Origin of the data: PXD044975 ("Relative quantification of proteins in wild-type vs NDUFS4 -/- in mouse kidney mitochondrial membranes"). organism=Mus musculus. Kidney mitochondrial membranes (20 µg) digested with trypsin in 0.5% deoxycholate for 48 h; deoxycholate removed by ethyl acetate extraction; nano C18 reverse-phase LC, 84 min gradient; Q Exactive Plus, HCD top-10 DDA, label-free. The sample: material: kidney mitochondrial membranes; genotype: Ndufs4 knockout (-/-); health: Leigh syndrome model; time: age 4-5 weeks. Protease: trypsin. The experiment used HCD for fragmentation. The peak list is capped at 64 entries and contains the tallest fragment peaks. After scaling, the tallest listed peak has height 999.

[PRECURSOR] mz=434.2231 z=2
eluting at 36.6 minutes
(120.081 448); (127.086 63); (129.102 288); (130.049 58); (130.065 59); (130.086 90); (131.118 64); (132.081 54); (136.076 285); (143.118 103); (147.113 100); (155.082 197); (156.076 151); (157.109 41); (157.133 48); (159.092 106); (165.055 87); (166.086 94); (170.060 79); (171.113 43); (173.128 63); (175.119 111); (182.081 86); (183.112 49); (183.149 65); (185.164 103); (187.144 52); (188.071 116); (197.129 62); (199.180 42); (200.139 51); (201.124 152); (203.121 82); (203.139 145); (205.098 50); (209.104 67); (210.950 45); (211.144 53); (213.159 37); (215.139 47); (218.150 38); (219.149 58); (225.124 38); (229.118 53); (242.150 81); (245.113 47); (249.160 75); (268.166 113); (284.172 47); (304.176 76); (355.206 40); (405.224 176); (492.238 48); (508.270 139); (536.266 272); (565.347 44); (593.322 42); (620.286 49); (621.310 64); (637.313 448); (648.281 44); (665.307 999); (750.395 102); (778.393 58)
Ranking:
#1 RFTMELA [95%]
Modified residues: none
Intensity explained: 41%
Bond coverage: 5 of 6
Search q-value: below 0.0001
Residues the ladder does not order: R1-F2
Peaks accounted for:
(120.081 448) [Imm-F]; (127.086 63) [unknown]; (129.102 288) [unknown]; (130.049 58) [unknown]; (130.065 59) [unknown]; (130.086 90) [unknown]; (131.118 64) [unknown]; (132.081 54) [unknown]; (136.076 285) [unknown]; (143.118 103) [unknown]; (147.113 100) [unknown]; (155.082 197) [unknown]; (156.076 151) [unknown]; (157.109 41) [unknown]; (157.133 48) [unknown]; (159.092 106) [unknown]; (165.055 87) [unknown]; (166.086 94) [unknown]; (170.060 79) [unknown]; (171.113 43) [unknown]; (173.128 63) [unknown]; (175.119 111) [unknown]; (182.081 86) [unknown]; (183.112 49) [unknown]; (183.149 65) [unknown]; (185.164 103) [unknown]; (187.144 52) [unknown]; (188.071 116) [unknown]; (197.129 62) [unknown]; (199.180 42) [unknown]; (200.139 51) [unknown]; (201.124 152) [unknown]; (203.121 82) [unknown]; (203.139 145) [y2]; (205.098 50) [unknown]; (209.104 67) [unknown]; (210.950 45) [unknown]; (211.144 53) [unknown]; (213.159 37) [unknown]; (215.139 47) [unknown]; (218.150 38) [unknown]; (219.149 58) [unknown]; (225.124 38) [unknown]; (229.118 53) [unknown]; (242.150 81) [unknown]; (245.113 47) [unknown]; (249.160 75) [unknown]; (268.166 113) [unknown]; (284.172 47) [unknown]; (304.176 76) [b2]; (355.206 40) [unknown]; (405.224 176) [b3]; (492.238 48) [unknown]; (508.270 139) [a4]; (536.266 272) [b4]; (565.347 44) [unknown]; (593.322 42) [unknown]; (620.286 49) [unknown]; (621.310 64) [unknown]; (637.313 448) [a5]; (648.281 44) [b5-NH3]; (665.307 999) [b5]; (750.395 102) [a6]; (778.393 58) [b6]